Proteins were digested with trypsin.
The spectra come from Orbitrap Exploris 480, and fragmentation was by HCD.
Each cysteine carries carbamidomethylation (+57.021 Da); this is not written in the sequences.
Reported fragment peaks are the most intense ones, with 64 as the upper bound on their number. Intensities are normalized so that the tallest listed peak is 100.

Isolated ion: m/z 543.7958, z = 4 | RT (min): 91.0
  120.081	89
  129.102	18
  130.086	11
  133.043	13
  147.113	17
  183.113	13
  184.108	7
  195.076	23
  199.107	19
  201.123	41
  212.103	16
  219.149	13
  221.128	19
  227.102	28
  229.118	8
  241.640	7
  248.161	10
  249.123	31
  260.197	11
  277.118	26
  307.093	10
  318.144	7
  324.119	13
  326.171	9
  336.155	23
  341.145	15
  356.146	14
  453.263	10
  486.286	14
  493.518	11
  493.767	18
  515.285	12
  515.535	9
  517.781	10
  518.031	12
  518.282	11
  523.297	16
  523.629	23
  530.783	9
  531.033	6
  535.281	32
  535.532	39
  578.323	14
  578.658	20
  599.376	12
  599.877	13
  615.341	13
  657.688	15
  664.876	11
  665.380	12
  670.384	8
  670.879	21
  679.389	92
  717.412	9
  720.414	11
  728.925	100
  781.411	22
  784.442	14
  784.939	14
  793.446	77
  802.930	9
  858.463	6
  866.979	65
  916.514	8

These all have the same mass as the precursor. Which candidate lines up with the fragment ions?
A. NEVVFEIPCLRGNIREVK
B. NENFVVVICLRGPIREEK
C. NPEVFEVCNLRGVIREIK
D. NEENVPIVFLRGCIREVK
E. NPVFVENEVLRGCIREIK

C

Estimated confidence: firm, 99%
Fragment annotation: 728.925: y12^2 | 679.389: y11^2 | 120.081: Imm-F | 793.446: y13^2 | 866.979: y14^2 | 201.123: internal EV-28 | 249.123: internal FE-28 | 227.102: internal PE | 277.118: internal FE | 195.076: b2-17 | 670.879: y11-17^2 | 578.658: y14^3 iso1 | 199.107: internal PE-28 | 129.102: y1-18 | 147.113: y1 | 212.103: b2 | 341.145: b3 | 784.939: y13-17^2 | 486.286: y12^3 | 578.323: y14^3 | 784.442: y13-18^2 | 324.119: b3-17 | 133.043: Imm-C(cam) | 599.877: y10^2 iso1 | 599.376: y10^2 | 515.285: y17^4 | 130.086: y1-17 | 260.197: y2 | 720.414: y12-17^2 | 453.263: y11^3 | 515.535: y17^4 iso1 | 326.171: internal PEV | 916.514: y15^2 | 670.384: y11-18^2 | 229.118: internal EV | 184.108: a2 | 858.463: y14-17^2